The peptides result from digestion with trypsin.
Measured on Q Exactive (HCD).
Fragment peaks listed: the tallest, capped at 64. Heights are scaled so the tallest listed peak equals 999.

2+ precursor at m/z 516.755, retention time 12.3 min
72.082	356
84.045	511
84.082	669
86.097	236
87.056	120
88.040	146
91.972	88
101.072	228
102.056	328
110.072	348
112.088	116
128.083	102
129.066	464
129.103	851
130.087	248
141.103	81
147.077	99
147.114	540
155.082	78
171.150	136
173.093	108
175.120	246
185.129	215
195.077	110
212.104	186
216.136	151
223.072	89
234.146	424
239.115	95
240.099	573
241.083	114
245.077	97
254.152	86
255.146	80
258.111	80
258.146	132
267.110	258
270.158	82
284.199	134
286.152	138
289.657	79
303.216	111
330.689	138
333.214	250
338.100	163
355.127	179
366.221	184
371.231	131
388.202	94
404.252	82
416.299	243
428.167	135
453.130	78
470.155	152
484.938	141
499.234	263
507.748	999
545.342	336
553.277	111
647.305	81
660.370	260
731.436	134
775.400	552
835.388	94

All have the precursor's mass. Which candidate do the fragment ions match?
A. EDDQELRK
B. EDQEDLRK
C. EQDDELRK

Final answer: C, EQDDELRK.

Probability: 0.99
Fragment assignments: 507.748: parent-H2O++, 129.103: y1-H2O, 84.082: K-NH3 immonium, 240.099: b2-H2O, 775.400: y6, 147.114: y1, 84.045: E-H2O immonium, 545.342: y4, 102.056: a1, 660.370: y5, 130.087: y1-NH3, 416.299: y3, 86.097: L/I immonium, 101.072: Q immonium, 355.127: b3-H2O, 470.155: b4-H2O, 88.040: D immonium, 330.689: y5++, 112.088: R-NH3 immonium, 241.083: b2-NH3, 303.216: y2, 388.202: y6++, 258.111: b2